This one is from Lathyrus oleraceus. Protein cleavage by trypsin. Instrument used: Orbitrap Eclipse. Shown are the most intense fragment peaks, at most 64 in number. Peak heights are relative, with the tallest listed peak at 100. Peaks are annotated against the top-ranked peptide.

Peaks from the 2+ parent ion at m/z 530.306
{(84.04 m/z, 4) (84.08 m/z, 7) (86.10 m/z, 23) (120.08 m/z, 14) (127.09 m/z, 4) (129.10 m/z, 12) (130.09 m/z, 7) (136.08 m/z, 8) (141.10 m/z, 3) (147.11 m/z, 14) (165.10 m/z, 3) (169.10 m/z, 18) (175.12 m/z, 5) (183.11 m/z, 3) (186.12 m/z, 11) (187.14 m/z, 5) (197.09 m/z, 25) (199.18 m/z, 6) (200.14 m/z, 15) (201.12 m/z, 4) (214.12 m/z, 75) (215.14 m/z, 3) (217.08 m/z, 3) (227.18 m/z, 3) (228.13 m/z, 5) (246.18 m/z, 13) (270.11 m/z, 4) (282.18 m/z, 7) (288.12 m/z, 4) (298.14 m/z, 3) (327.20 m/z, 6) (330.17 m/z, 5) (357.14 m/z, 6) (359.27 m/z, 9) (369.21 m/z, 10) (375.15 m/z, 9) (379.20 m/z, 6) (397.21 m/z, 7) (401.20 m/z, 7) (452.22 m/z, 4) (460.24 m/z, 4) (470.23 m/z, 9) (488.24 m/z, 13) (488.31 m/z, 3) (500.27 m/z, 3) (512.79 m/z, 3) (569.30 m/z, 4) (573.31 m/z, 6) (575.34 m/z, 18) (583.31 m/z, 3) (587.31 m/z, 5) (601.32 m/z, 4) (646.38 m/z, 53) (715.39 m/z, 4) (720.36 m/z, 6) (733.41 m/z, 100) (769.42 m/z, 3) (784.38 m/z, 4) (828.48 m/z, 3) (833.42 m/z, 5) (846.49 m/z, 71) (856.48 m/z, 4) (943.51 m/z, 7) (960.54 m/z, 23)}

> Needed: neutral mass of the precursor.
By the relation M = (m/z − 1.00728) × 2, M is 1058.597 Da.

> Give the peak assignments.
y1 +K	147.11
y2 +V	246.18
y3 +I	359.27
y4 +E	488.31
y5 +S	575.34
y6 +A	646.38
y7 +S	733.41
y8 +L	846.49
y9 +N	960.54
b2 +VN	214.12
b3 +L	327.20
y1-H2O	129.10
y1-NH3	130.09
y8-H2O	828.48
y9-NH3	943.51
b2-NH3	197.09
b4-NH3	397.21
a2	186.12
internal LS-H2O	183.11
internal NL-CO	200.14
internal LS	201.12
internal SE	217.08
internal NL	228.13
internal ASE-H2O	270.11
internal ASE	288.12
internal SEI	330.17
internal SASE	375.15
internal ASEI	401.20
immonium E-H2O	84.04
immonium K-NH3	84.08
immonium L/I	86.10

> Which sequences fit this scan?
- VNLSASEIVK (prob. 99%)

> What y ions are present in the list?
y1, y2, y3, y4, y5, y6, y7, y8 and y9.